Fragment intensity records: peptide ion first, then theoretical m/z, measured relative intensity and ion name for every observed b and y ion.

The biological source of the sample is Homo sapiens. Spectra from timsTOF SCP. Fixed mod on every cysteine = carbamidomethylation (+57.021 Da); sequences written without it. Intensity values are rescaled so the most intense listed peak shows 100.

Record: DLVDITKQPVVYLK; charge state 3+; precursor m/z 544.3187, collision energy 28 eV
[229.118, 86][b2] [260.197, 28][y2] [328.187, 4][b3] [359.729, 100][y6^2] [423.260, 31][y3] [423.758, 37][y7^2] [443.214, 43][b4] [457.253, 51][b8^2]
[487.805, 54][y8^2] [505.779, 50][b9^2] [522.329, 65][y4] [538.329, 19][y9^2] [556.298, 29][b5] [594.871, 51][y10^2] [621.397, 4][y5] [652.385, 44][y11^2]
[657.345, 33][b6] [701.919, 88][y12^2] [718.450, 74][y6] [785.440, 25][b7] [846.508, 31][y7] [913.499, 46][b8] [974.603, 22][y8] [1010.552, 21][b9]
[1075.651, 22][y9]

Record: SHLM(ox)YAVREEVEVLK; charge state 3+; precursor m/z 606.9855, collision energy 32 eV
[225.098, 50][b2] [338.182, 33][b3] [485.218, 41][b4] [616.790, 100][b10^2] [666.324, 50][b11^2] [730.846, 64][b12^2] [741.387, 48][y12^2] [797.929, 53][y13^2]

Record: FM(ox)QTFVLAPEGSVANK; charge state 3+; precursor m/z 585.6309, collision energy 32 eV
[401.209, 100][y8^2] [423.170, 56][b3] [431.261, 18][y4] [518.293, 78][y5] [524.217, 48][b4] [575.315, 96][y6] [671.286, 58][b5] [704.357, 42][y7]
[770.354, 96][b6] [801.410, 50][y8] [872.447, 52][y9] [985.531, 46][y10]

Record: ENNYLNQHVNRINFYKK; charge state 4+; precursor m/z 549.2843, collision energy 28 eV
[244.093, 43][b2] [521.199, 84][b4] [585.340, 69][y4] [591.343, 80][y9^2] [634.283, 100][b5] [659.873, 91][y10^2] [723.902, 87][y11^2] [780.923, 75][y12^2]
[812.466, 45][y6]

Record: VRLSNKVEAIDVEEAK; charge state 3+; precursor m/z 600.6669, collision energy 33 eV
[256.177, 41][b2] [347.193, 36][y3] [349.719, 100][b6^2] [369.261, 55][b3] [399.253, 80][b7^2] [456.293, 5][b4] [463.775, 43][b8^2] [476.235, 33][y4]
[499.293, 78][b9^2] [555.835, 81][b10^2] [570.336, 57][b5] [575.304, 54][y5] [613.349, 93][b11^2] [662.883, 64][b12^2] [690.330, 30][y6] [698.431, 69][b6]
[727.404, 37][b13^2] [797.499, 60][b7] [803.415, 66][y7] [827.444, 41][b15^2] [874.452, 53][y8] [926.542, 27][b8] [997.579, 40][b9] [1003.494, 52][y9]
[1102.563, 18][y10]

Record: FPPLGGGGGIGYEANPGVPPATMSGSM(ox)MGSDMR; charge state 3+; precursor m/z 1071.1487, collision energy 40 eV
[565.240, 85][y5] [786.320, 100][y15^2] [853.457, 59][b10] [910.478, 66][b11] [912.891, 81][y18^2] [987.369, 45][y9] [1074.401, 11][y10] [1202.584, 71][b13]

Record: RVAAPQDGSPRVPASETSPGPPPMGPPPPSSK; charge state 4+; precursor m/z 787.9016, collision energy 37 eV
[355.198, 57][y7^2] [515.282, 24][y5] [568.302, 61][b11^2] [594.808, 100][y12^2] [612.335, 43][y6] [623.318, 16][y13^2] [671.845, 49][y14^2] [709.388, 33][y7]
[738.389, 23][b7] [765.885, 13][y16^2] [766.409, 15][y8] [809.918, 41][b16^2] [830.406, 19][y17^2] [860.442, 39][b17^2] [903.958, 42][b18^2] [980.995, 51][b20^2]
[994.503, 16][y10] [1091.555, 30][y11] [1188.608, 4][y12] [1192.095, 30][b24^2]

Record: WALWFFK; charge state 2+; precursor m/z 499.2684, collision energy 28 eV
[258.124, 87][b2] [294.181, 78][y2] [371.208, 85][b3] [441.250, 100][y3] [557.287, 77][b4] [627.329, 67][y4] [704.355, 7][b5] [740.413, 94][y5]
[811.450, 92][y6] [851.424, 54][b6]